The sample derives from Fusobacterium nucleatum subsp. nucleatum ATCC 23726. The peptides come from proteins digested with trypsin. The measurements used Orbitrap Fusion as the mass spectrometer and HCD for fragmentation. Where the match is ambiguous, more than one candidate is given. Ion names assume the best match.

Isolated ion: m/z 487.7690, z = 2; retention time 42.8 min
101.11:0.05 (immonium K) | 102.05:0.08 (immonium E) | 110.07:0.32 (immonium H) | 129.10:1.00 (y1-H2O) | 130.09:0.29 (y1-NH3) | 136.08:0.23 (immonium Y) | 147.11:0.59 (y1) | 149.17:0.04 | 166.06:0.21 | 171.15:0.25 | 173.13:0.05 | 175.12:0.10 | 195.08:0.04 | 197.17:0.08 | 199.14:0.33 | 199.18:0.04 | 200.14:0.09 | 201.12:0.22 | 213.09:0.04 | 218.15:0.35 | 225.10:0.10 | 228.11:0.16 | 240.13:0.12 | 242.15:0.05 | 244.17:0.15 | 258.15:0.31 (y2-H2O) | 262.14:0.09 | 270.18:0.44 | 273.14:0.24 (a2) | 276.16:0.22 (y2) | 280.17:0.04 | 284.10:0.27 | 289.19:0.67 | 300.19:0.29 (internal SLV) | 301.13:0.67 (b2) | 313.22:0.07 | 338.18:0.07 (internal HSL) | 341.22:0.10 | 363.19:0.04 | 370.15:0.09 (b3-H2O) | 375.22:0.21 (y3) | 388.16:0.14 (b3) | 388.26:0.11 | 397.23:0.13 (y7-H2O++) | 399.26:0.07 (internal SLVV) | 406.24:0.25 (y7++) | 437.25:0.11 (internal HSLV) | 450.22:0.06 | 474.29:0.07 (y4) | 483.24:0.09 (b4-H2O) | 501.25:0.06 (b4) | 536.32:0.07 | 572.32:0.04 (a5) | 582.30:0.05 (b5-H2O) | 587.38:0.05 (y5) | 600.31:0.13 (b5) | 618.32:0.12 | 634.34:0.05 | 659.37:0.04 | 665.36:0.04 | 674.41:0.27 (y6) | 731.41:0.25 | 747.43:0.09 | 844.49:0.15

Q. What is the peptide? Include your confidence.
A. YHSLVVEK [firm]

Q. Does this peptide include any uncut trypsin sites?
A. No.

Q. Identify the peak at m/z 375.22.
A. Ion y3 is the peak at m/z 375.22: the last 3 residues (VEK), charge 1+.

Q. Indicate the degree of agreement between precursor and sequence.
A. We calculate m/z 487.7689, so the error is +0.2 ppm.